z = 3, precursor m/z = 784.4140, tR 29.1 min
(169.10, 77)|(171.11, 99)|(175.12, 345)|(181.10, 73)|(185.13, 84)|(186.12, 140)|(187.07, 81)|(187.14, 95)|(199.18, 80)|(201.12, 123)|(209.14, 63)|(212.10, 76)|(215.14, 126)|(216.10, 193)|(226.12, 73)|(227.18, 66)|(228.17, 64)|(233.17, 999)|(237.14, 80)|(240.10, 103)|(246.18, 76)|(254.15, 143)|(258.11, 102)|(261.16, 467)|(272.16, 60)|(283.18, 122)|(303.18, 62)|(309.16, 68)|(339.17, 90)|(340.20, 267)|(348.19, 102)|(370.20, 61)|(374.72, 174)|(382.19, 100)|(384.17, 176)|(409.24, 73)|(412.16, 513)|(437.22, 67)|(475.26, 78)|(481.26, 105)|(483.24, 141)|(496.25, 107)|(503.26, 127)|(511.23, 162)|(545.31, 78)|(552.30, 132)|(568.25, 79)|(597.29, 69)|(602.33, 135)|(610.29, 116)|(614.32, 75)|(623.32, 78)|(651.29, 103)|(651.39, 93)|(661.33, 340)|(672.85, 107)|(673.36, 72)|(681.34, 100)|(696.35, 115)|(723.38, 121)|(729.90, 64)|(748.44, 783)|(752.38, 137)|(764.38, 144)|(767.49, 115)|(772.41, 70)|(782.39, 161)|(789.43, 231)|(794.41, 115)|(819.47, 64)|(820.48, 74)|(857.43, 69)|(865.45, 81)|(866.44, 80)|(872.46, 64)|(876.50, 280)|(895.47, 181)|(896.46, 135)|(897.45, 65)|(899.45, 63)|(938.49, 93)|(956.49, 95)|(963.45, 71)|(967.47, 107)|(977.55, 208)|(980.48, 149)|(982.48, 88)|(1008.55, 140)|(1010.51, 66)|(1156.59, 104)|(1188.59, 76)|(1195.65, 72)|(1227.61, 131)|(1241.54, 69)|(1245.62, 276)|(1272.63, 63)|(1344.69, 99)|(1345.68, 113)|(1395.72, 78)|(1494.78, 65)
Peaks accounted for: 226.12 (internal GAP); 228.17 (y2-H2O); 233.17 (a2); 246.18 (y2); 261.16 (b2); 340.20 (internal PGK[Carbamidomethyl]); 348.19 (b3); 374.72 (y6²⁺); 382.19 (internal PFH); 409.24 (y3); 437.22 (internal HVAE); 481.26 (internal PFHV); 503.26 (internal PGK[Carbamidomethyl]Y); 552.30 (internal PFHVA); 602.33 (internal PGK[Carbamidomethyl]YV); 614.32 (b11²⁺); 651.39 (y5); 681.34 (internal PFHVAE); 748.44 (y6); 819.47 (y7); 857.43 (b7); 876.50 (y8); 938.49 (y17²⁺); 956.49 (b8); 977.55 (y9); 1010.51 (b9-NH3); 1156.59 (b10); 1195.65 (y11); 1227.61 (b11); 1395.72 (y13); 1494.78 (y14)
Putative peptide: FLSQPFHVAEAFTGAPGK[Carbamidomethyl]YVK
Est. probability: 70%
Close rivals: none in contention

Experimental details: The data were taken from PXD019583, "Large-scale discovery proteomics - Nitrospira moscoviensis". Sample origin: Nitrospira moscoviensis. Recorded for this sample: strain: M-1; genome: NZ_CP011801.1; material: cells; medium: NOB mineral salts medium with nitrite; setting: membrane bioreactor, steady state; extract: membrane protein fraction (DDM solubilised). Protease for the digest: trypsin. MS used: Q Exactive.